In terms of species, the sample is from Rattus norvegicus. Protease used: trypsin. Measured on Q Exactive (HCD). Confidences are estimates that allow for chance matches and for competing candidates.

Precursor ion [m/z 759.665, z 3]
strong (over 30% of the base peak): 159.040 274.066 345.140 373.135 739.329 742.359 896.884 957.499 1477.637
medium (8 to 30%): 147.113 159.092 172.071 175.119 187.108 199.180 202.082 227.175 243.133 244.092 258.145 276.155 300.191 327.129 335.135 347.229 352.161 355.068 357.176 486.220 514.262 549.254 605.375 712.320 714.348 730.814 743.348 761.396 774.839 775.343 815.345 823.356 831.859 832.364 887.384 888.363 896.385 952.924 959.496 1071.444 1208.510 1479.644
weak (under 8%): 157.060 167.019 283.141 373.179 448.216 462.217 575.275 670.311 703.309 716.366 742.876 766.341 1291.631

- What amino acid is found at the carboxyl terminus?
  K = lysine.

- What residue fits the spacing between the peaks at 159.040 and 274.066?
  The gap is 115.026, which matches aspartate (D), residue mass 115.027.

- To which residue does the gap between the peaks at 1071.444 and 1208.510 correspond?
  Here the gap is 137.066, a match for histidine (H) with its residue mass of 137.059.

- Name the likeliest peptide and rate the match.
  1. [Carbamyl]-DDVIENAPTAHTEEYSGEEK (prob. 90%)

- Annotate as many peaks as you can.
  147.113 is y1, 276.155 is y2, 462.217 is y4, 549.254 is y5, 712.320 is y6, 1071.444 is y9, 1208.510 is y10, 1477.637 is y13, 739.329 is y13++, 774.839 is y14++, 831.859 is y15++, 896.385 is y16++, 952.924 is y17++, 159.040 is b1, 274.066 is b2, 373.135 is b3, 486.220 is b4, 258.145 is y2-H2O, 823.356 is y7-H2O, 730.814 is y13-NH3++, 766.341 is y14-NH3++, 887.384 is y16-H2O++, 345.140 is a3, 243.133 is int. IE, 244.092 is int. EN, 283.141 is int. NAP, 357.176 is int. IEN, 775.343 is y14++ isotope, 832.364 is y15++ isotope, 896.884 is y16++ isotope

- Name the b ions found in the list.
  b1, b2, b3 and b4.

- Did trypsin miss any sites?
  None.

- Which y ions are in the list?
  y1, y2, y4, y5, y6, y9, y10, y13, y14, y15, y16 and y17.